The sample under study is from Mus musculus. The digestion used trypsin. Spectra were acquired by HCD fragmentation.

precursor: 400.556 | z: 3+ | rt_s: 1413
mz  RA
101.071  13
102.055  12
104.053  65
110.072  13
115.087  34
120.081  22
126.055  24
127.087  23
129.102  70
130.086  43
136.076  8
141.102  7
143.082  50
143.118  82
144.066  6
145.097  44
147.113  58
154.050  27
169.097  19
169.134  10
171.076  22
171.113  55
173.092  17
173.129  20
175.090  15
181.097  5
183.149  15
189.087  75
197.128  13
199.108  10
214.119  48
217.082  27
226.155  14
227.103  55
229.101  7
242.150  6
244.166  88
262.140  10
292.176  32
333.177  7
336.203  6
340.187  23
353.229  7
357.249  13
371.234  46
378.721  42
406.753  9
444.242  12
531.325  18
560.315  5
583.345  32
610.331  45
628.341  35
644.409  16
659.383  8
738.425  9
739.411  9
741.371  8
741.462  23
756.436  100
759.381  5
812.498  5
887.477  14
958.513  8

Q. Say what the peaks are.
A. 147.113 = y1 | 262.140 = y2 | 333.177 = y3 | 560.315 = y5 | 659.383 = y6 | 756.436 = y7 | 378.721 = y7++ | 887.477 = y8 | 444.242 = y8++ | 958.513 = y9 | 171.113 = b2 | 242.150 = b3 | 129.102 = y1-H2O | 130.086 = y1-NH3 | 738.425 = y7-H2O | 739.411 = y7-NH3 | 143.118 = a2 | 214.119 = AAA internal | 353.229 = PVR internal | 610.331 = PVRAAD internal | 104.053 = imm(M)

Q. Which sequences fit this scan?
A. VAAAMPVRAADK
How sure: 99%
Next best: none close

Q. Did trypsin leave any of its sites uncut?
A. 1, C-terminal to R8.

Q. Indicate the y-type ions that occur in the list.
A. y1, y2, y3, y5, y6, y7, y8 and y9.

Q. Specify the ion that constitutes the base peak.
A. The peak at m/z 756.436 comes from y7, that is, the last 7 residues (PVRAADK), charge 1+.